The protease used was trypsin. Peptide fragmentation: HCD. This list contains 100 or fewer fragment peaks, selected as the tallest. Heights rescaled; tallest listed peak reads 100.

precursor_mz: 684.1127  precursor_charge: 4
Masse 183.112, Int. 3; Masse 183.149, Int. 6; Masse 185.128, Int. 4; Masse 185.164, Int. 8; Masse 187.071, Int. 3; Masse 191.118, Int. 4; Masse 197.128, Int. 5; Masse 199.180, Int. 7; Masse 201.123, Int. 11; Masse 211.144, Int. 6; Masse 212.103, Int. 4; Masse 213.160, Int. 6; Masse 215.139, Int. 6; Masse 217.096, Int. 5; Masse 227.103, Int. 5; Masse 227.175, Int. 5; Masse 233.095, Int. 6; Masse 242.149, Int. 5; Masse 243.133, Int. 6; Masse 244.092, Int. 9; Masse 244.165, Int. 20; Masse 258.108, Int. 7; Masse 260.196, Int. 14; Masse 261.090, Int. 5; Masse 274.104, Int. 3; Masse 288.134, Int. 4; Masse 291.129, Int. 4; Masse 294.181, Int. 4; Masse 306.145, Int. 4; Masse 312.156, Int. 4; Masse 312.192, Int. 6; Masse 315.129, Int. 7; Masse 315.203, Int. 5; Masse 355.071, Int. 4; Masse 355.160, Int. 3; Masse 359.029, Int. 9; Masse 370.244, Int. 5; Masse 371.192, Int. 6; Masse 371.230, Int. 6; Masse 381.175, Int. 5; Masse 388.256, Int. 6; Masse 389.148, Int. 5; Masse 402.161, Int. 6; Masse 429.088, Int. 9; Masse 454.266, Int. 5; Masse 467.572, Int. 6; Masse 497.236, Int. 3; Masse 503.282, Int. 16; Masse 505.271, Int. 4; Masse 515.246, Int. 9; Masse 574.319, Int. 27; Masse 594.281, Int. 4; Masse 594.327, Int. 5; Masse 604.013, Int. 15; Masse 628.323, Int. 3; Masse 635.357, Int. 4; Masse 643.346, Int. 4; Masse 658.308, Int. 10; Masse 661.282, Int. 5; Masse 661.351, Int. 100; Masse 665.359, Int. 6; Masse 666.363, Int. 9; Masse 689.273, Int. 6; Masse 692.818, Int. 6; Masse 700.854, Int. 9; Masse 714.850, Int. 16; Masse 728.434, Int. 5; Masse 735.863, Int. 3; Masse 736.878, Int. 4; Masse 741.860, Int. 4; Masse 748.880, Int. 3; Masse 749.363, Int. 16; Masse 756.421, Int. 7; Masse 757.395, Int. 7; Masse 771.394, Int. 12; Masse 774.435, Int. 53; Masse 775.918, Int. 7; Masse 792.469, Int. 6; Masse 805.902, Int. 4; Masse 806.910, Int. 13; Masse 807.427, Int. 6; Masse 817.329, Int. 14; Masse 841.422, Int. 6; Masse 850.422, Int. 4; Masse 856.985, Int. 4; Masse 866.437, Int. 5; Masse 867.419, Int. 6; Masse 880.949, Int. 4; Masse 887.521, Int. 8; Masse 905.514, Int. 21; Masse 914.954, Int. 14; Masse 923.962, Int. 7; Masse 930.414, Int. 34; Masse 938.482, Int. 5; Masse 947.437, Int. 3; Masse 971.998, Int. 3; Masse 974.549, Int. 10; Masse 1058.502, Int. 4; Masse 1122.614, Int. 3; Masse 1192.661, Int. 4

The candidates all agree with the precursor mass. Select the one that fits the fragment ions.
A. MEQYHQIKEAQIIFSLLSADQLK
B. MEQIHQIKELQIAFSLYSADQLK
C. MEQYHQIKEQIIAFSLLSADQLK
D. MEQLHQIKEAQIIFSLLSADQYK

Select C (MEQYHQIKEQIIAFSLLSADQLK).

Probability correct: 99%
Peak annotations: 661.351 is y6; 774.435 is y7; 930.414 is b7; 574.319 is y5; 503.282 is y4; 714.850 is b11++; 817.329 is b6; 914.954 is b15-H2O++; 260.196 is y2; 806.910 is b13++; 771.394 is b12++; 201.123 is internal SL; 658.308 is b10++; 974.549 is y9; 244.092 is internal DQ; 887.521 is y8; 199.180 is internal II-CO; 258.108 is internal EQ; 315.129 is internal ADQ; 923.962 is b15++; 756.421 is y7-H2O; 233.095 is a2; 371.230 is y3-NH3; 371.192 is internal EQI; 388.256 is y3; 402.161 is internal SADQ; 689.273 is b5; 242.149 is internal QI; 261.090 is b2; 370.244 is y3-H2O; 227.175 is internal II; 389.148 is b3; 288.134 is internal AFS-H2O; 594.281 is b9++; 1058.502 is b8; 185.128 is internal IA; 306.145 is internal AFS; 643.346 is y6-H2O; 1192.661 is y11; 274.104 is internal SAD; 183.112 is internal SL-H2O; 971.998 is b16-NH3++; 187.071 is internal AD